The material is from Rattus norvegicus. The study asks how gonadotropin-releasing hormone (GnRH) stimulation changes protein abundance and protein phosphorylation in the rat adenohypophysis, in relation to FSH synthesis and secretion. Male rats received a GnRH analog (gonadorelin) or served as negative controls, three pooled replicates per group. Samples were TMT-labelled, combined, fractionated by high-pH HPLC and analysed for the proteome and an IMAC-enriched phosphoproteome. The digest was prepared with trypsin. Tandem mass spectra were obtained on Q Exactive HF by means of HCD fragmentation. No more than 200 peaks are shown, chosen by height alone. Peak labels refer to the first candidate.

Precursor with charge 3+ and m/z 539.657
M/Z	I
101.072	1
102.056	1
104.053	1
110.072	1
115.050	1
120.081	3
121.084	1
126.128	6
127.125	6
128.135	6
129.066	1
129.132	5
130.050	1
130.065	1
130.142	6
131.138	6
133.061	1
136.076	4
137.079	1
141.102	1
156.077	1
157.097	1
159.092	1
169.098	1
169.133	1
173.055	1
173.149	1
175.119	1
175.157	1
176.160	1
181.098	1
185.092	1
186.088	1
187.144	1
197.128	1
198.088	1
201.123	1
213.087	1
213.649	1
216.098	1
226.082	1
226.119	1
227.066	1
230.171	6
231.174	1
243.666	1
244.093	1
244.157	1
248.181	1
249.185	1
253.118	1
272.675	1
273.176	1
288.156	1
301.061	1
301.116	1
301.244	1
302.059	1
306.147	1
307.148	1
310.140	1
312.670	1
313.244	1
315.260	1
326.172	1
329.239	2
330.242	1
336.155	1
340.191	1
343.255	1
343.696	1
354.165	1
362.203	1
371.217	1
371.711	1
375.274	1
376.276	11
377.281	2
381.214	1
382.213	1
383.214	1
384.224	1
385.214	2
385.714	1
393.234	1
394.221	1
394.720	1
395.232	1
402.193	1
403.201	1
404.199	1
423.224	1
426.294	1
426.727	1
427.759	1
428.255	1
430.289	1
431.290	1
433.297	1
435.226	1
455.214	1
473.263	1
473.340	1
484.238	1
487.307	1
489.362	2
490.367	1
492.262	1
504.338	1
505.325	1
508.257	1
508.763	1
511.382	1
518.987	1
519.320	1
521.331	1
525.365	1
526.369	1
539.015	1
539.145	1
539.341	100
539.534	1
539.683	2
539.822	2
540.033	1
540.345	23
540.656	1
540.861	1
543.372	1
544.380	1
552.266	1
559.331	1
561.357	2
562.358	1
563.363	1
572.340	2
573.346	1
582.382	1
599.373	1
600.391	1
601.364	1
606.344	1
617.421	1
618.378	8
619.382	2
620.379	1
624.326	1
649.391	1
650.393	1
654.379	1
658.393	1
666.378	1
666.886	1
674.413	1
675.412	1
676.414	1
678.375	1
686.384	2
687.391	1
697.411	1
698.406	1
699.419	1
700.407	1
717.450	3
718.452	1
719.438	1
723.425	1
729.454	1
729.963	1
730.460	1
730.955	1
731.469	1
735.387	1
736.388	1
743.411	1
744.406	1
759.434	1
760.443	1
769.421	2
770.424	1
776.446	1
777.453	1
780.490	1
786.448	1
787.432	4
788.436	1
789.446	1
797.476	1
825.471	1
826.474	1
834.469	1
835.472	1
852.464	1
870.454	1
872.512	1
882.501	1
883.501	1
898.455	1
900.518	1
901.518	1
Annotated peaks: 376.28 [y1 +K[TMT6plex]], 504.34 [y2 +Q], 561.36 [y3 +G], 618.38 [y4 +G], 717.45 [y5 +V], 572.34 [b3 +[TMT6plex]-GWV], 686.38 [b4 +N], 787.43 [b5 +T], 900.52 [b6 +L], 487.31 [y2-17], 244.16 [y2-17^2], 769.42 [b5-18], 882.50 [b6-18], 658.39 [a4], 759.43 [a5], 101.07 [Imm-Q], 159.09 [Imm-W], 230.17 [tag ion], 126.13 [tag reporter], 127.13 [tag reporter], 128.14 [tag reporter], 129.13 [tag reporter], 130.14 [tag reporter], 131.14 [tag reporter], 231.17 [tag ion 13C], 377.28 [y1 13C], 562.36 [y3 13C], 563.36 [y3 13C2], 573.35 [b3 13C], 619.38 [y4 13C], 687.39 [b4 13C], 718.45 [y5 13C], 760.44 [a5 13C], 770.42 [b5-18 13C], 788.44 [b5 13C], 789.45 [b5 13C2], 883.50 [b6-18 13C], 901.52 [b6 13C]
Call: [TMT6plex]-GWVNTLVGGQK[TMT6plex] - very strong
Calculated monoisotopic mass: 1615.9452 Da
Intensity explained: 30%
Bonds covered: 8 of 10
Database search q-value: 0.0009
Protein's organism: Rattus norvegicus